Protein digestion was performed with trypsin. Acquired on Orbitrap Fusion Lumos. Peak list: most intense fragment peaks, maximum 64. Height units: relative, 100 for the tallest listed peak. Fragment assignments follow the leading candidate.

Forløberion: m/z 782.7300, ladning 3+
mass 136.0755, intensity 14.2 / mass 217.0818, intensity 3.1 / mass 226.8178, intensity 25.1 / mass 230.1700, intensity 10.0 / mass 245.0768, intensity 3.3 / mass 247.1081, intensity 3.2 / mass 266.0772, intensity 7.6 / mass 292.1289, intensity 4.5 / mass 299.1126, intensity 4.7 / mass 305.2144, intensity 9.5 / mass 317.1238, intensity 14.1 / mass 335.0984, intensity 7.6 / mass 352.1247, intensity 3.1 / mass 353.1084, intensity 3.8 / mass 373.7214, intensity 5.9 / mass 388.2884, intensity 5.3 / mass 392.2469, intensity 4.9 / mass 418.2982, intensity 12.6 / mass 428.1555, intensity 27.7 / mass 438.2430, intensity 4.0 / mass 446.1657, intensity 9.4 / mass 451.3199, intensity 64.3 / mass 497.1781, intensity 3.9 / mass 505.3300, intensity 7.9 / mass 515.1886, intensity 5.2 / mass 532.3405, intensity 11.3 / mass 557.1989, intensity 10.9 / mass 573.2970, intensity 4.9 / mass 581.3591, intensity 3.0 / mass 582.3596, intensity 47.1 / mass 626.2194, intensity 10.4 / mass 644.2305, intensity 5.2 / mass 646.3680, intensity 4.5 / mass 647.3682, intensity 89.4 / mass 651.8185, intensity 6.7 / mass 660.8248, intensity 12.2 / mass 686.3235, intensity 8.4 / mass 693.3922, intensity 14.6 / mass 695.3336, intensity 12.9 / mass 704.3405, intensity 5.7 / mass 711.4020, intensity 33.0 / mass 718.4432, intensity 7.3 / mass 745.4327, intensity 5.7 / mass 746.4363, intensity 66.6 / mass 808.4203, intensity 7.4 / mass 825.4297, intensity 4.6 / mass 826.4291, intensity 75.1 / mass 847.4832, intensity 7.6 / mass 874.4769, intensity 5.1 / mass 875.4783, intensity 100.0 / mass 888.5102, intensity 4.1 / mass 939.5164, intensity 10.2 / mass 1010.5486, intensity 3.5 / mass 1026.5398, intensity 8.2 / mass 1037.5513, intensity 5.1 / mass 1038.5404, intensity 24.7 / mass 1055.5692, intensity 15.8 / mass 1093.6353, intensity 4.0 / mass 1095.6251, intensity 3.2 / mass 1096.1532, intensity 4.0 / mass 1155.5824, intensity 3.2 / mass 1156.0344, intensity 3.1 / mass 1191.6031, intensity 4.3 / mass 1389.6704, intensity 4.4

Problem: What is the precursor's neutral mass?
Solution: M = (m/z − 1.00728) × 3 = 2345.168 Da.

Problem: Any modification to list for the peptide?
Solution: Yes, it has a TMTpro tag on the N-terminus, oxidation on H7 and a TMTpro tag on K14.

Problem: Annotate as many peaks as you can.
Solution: y1 451.3199, y2 582.3596, y3 711.4020, y4 826.4291, y5 939.5164, y6 1026.5398, y7 1155.5824, b1 418.2982, b2 532.3405, b3 647.3682, b4 746.4363, b5 875.4783, b6 1038.5404, b7 1191.6031, b8 2+ 660.8248, b9 2+ 704.3405, y3-H2O 693.3922, y4-H2O 808.4203, b8-H2O 2+ 651.8185, b9-H2O 1389.6704, b9-H2O 2+ 695.3336, a4 718.4432, a5 847.4832, a6 1010.5486, int(ES) 217.0818, int(DE) 245.0768, int(YH[Oxidation]) 317.1238, int(EYH[Oxidation]-H2O) 428.1555, int(EYH[Oxidation]) 446.1657, Y immonium 136.0755, tag ion 305.2144

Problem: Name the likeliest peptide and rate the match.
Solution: [TMTpro]-LNDVEYH[Oxidation]ESIDEMK[TMTpro], 99%

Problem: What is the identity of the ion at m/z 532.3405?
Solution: The peak at m/z 532.3405 comes from b2, that is, the first 2 residues (LN), charge 1+.